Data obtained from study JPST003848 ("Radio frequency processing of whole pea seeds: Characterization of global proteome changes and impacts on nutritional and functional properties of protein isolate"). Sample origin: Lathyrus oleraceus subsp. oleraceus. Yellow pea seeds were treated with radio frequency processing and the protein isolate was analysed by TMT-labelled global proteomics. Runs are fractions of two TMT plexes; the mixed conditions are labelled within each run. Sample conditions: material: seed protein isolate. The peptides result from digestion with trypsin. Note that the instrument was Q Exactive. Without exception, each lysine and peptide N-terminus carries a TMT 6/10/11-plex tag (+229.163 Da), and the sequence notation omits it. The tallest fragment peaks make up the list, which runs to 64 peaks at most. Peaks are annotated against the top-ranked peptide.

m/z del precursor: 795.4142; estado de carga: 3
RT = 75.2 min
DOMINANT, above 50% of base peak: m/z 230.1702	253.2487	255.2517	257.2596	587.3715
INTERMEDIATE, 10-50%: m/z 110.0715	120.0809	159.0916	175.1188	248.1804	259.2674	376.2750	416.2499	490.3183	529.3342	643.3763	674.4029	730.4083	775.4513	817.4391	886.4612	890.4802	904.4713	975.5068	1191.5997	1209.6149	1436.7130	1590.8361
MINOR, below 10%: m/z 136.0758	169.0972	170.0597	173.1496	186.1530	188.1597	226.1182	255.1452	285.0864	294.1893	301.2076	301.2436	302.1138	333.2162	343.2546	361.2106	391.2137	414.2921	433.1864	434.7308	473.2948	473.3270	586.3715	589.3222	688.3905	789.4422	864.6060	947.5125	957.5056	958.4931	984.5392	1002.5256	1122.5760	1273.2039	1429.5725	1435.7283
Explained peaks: F immonium 120.0809, W immonium 159.0916, cleaved tag 230.1702, y3++ 294.1893, WD internal 302.1138, y1 376.2750, b1 416.2499, y2-NH3 473.2948, y2 490.3183, b2 529.3342, y3 587.3715, b3 643.3763, y4 674.4029, b4 730.4083, y5 775.4513, a5 789.4422, b5 817.4391, b6-H2O 886.4612, y6 890.4802, b6 904.4713, a7 947.5125, b7-H2O 957.5056, b7 975.5068, b8 1122.5760, b9-H2O 1191.5997, b9 1209.6149
Likeliest peptide: WLNSSSAFSVWDTSPNK (confidence 99%)
Modified residues: only the fixed ones
Calculated monoisotopic mass: 2383.2214 Da
Explained intensity: 51%
Bond coverage: 15 of 16
Protein match: Alpha-dioxygenase PIOX (alphaDOX1, Q5GQ66)
Position in protein: 615-631
Observed mass: 2383.221 Da
Order not shown by the fragments: V10-W11